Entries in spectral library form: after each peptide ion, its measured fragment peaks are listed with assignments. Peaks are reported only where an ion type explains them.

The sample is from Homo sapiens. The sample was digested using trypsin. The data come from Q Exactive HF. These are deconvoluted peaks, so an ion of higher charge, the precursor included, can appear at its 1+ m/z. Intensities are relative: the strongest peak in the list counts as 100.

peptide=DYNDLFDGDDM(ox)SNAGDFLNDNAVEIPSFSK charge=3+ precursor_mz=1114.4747
147.113,4 [y1]
185.092,8 [PS internal]
201.123,3 [DL-CO internal]
228.135,8 [LN internal]
229.118,4 [DL internal]
230.077,7 [ND internal]
234.145,10 [y2]
235.108,3 [SF internal]
251.102,13 [a2]
279.098,9 [b2]
343.162,6 [NDL internal]
381.213,6 [y3]
393.141,5 [b3]
415.155,5 [NDNA internal]
419.194,3 [PSFS internal]
468.247,5 [y4]
508.167,16 [b4]
547.286,5 [y5-H2O]
565.298,100 [y5]
593.256,3 [a5]
621.250,4 [b5]
678.388,13 [y6]
807.426,16 [y7]
977.535,4 [y9]
1206.601,4 [y11]
1320.635,9 [y12]
ID confidence: very high